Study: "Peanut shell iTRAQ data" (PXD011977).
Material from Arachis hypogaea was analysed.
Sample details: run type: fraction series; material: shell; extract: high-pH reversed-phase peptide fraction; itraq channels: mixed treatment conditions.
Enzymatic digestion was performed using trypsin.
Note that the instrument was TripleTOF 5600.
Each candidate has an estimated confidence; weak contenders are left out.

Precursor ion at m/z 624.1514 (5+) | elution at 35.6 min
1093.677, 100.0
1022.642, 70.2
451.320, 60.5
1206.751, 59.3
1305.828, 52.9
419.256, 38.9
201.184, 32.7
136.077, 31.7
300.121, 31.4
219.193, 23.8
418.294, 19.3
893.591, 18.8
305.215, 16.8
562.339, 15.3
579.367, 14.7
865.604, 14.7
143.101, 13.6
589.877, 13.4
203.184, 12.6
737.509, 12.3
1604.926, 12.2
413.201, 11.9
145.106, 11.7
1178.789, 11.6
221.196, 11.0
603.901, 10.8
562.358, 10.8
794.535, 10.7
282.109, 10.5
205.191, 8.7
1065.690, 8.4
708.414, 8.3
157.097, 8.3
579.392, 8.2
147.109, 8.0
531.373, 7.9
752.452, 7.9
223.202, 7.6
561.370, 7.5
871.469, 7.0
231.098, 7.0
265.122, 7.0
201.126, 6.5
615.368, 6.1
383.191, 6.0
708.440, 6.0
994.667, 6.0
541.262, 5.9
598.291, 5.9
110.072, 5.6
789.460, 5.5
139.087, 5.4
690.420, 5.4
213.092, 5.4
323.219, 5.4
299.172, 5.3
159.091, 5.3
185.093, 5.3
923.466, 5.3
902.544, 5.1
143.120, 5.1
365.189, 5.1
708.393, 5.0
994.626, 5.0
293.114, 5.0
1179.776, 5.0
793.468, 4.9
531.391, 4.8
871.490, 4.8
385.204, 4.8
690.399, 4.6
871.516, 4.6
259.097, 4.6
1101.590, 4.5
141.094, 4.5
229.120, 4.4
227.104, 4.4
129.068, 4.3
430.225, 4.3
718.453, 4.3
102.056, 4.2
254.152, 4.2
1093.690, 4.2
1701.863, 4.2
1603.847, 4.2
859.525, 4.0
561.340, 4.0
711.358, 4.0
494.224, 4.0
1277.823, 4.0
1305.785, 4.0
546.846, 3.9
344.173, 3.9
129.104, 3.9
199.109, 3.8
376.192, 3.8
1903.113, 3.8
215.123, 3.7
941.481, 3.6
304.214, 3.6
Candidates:
1) (+304.21)-K(+304.21)GVEALVPSDLQGLTEYEQK(+304.21): secure
Mods: an iTRAQ 8-plex tag on the N-terminus, an iTRAQ 8-plex tag on K1 and an iTRAQ 8-plex tag on K20
Elemental formula: C118[13C]21H230N33[15N]3O43
Theoretical neutral mass: 3115.7533 Da
Precursor mass error: -10.5 ppm
Backbone bonds with an ion: 15 of 19
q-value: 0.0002
Protein's organism: Arachis hypogaea
Order taken from the database: P8-D10, Q12-G13, T15-E16
Peak annotations: y1 at 451.320; y2 at 579.367; y3 at 708.414; y4 at 871.490; y6 at 1101.590; b1 at 737.509; b2 at 794.535; b3 at 893.591; b4 at 1022.642; b5 at 1093.677; b6 at 1206.751; b7 at 1305.828; b10 at 1604.926; b11++ at 859.525; b13 at 1903.113; y2-NH3 at 562.358; y3-H2O at 690.399; a3 at 865.604; int. GV at 157.097; int. PS at 185.093; int. TE at 231.098; int. EY at 293.114; int. LQG at 299.172; int. PSDL at 413.201; int. PSDLQ at 541.262; E immonium at 102.056; Y immonium at 136.077